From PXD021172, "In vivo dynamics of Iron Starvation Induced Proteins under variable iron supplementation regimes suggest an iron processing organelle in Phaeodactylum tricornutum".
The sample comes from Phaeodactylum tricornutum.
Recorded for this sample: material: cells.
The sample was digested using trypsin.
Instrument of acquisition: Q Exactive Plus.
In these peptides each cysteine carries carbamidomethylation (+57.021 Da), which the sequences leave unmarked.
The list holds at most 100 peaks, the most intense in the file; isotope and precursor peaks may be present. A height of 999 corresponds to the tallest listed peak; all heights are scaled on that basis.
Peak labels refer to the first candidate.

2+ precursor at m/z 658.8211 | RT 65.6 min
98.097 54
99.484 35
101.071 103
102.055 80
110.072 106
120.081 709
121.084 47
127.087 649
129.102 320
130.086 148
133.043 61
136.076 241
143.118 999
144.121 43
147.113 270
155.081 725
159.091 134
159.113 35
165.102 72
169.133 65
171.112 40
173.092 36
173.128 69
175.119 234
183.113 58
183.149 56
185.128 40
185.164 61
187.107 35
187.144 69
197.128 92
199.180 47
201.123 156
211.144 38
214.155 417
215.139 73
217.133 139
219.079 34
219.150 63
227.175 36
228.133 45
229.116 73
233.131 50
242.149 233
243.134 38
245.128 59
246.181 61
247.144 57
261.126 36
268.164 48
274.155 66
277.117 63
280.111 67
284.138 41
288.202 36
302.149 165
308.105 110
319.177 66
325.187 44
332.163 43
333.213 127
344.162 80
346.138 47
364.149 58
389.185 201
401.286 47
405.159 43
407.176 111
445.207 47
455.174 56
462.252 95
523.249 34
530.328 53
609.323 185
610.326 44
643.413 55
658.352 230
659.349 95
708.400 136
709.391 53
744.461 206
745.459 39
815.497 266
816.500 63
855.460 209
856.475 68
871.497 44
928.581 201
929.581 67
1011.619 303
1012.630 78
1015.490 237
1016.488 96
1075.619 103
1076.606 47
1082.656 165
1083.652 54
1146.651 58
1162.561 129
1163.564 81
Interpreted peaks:
* 147.113 = y1
* 246.181 = y2
* 333.213 = y3
* 462.252 = y4
* 609.323 = y5
* 855.460 = y7
* 1015.490 = y8
* 1162.561 = y9
* 155.081 = b2
* 302.149 = b3
* 129.102 = y1-H2O
* 130.086 = y1-NH3
* 284.138 = b3-H2O
* 127.087 = a2
* 274.155 = a3
* 346.138 = int(FES-H2O)
* 364.149 = int(FES)
* 405.159 = int(PFC)
* 407.176 = int(CFV)
* 455.174 = int(FCF)
* 102.055 = imm E
* 120.081 = imm F
* 133.043 = imm C(cam)
* 121.084 = imm F M+1
* 610.326 = y5 M+1
* 1016.488 = y8 M+1
* 1163.564 = y9 M+1
Best hit: GPFCFVFESVK (secure)
Mass error: +0.4 ppm
Matched intensity: 39%
Backbone bonds with an ion: 8 of 10
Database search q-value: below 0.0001
From protein: Uncharacterized protein (PHATRDRAFT_45541, B7FY15)
Residues: 89-99
Protein's organism: Phaeodactylum tricornutum
Observed mass: 1315.628 Da
Residues whose order the peaks leave open: G1-P2, F5-V6